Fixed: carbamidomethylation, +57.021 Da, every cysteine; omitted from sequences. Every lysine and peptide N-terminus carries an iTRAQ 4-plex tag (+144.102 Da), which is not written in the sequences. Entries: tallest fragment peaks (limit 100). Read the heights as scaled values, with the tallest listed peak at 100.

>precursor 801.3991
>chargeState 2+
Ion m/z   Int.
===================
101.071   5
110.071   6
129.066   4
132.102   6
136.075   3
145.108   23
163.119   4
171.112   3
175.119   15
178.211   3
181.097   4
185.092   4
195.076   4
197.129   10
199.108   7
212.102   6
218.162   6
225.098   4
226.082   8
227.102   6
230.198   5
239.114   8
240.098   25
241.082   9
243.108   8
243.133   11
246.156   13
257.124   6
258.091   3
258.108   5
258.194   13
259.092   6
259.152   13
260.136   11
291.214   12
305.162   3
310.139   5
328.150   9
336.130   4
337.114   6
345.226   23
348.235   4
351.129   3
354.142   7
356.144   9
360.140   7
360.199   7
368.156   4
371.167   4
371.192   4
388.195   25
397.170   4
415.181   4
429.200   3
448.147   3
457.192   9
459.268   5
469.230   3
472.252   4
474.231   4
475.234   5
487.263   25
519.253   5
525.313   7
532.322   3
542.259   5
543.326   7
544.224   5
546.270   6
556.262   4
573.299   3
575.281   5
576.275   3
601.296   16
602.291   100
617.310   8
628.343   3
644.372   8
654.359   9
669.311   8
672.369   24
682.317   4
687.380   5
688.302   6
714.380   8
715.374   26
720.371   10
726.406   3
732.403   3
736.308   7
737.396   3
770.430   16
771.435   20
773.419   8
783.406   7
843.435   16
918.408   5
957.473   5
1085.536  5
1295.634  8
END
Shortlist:
- NEVDIQNQQQEI [99%]
Elemental formula: C63[13C]3H108N19[15N]O26
Calculated monoisotopic mass: 1600.7815 Da
Precursor mass error: +1.4 ppm
Explained intensity: 33%
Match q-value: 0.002
Source protein: Tektin-like protein 1 (Tektl1, Q9D4K7)
Residues: 317-328
Observed mass: 1600.784 Da
Order not fixed by the main ion series: Q9-E11
Explained peaks: 602.291 b4, 715.374 b5, 388.195 b2, 487.263 b3, 145.108 whole tag, 843.435 b6, 259.152 b1, 243.133 y2-H2O, 360.199 a2, 132.102 y1, 957.473 b7, 687.380 a5, 101.071 immonium Q, 459.268 a3, 1085.536 b8, 371.192 y3-H2O, 371.167 b2-NH3

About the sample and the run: The sample originates from Mus musculus. Proteins were cut into peptides with trypsin. Data were collected on Q Exactive.